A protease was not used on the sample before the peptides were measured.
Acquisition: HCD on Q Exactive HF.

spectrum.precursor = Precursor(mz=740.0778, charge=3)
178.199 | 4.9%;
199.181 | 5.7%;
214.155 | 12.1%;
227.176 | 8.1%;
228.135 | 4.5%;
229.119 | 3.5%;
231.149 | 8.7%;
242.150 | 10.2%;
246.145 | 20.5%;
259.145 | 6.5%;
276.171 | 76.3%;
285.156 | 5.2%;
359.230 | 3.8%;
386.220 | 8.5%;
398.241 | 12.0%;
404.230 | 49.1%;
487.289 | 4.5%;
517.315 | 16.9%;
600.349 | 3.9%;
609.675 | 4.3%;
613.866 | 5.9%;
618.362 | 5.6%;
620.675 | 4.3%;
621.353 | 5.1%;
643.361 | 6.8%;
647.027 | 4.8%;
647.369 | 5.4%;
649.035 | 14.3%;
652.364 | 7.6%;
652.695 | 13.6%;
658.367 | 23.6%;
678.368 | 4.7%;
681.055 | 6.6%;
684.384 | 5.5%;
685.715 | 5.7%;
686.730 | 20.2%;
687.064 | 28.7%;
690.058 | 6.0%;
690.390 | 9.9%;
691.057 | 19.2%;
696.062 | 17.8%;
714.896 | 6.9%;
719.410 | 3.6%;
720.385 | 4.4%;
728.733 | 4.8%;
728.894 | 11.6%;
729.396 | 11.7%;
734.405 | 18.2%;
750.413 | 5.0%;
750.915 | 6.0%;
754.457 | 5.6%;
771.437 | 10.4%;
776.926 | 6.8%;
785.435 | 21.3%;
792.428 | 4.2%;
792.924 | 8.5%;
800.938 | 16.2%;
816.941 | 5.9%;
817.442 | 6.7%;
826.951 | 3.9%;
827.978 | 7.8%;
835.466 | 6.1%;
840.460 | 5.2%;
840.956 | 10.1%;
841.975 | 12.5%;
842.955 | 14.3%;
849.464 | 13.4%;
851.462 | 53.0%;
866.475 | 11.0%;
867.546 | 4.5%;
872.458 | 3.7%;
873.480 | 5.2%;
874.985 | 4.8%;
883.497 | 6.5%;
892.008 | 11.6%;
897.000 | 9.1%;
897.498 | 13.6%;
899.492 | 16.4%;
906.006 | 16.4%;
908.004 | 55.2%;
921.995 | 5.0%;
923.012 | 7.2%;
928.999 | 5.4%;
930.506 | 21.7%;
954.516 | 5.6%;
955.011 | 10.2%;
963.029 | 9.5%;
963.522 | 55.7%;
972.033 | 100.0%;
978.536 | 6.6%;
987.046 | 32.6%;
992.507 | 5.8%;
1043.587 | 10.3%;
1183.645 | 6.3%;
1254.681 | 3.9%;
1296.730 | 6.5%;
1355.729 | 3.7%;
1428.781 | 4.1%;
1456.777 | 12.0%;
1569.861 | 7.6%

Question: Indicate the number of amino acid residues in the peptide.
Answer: Number of residues: 19.

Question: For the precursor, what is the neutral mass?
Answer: The expression (m/z − 1.00728) × 3 evaluates to 2217.212 Da.

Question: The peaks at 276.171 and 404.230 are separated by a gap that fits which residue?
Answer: The gap is 128.059, which matches glutamine (Q), residue mass 128.059.

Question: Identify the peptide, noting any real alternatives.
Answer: FKQITTASDNLRKEVQLIN
Chance of being right: 0.99

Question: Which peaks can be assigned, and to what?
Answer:
246.145,y2 +IN
359.230,y3 +L
487.289,y4 +Q
613.866,y10++
1428.781,y12 +SD
714.896,y12++
750.413,y13++ +A
800.938,y14++ +T
851.462,y15++ +T
908.004,y16++ +I
972.033,y17++ +Q
691.057,y18+++ +K
276.171,b2 +FK
404.230,b3 +Q
517.315,b4 +I
618.362,b5 +T
719.410,b6 +T
992.507,b9 +ASD
816.941,b14++
866.475,b15++ +V
930.506,b16++ +Q
987.046,b17++ +L
1043.587,b18++ +I
228.135,y2-H2O
229.119,y2-NH3
792.428,y14-NH3++
842.955,y15-NH3++
899.492,y16-NH3++
963.029,y17-H2O++
963.522,y17-NH3++
259.145,b2-NH3
386.220,b3-H2O
600.349,b5-H2O
921.995,b16-NH3++
978.536,b17-NH3++
734.405,parent-NH3+++
199.181,internal-LI-CO
214.155,internal-QI-CO
227.176,internal-LI
242.150,internal-QI
750.915,y13++ M+1
817.442,b14++ M+1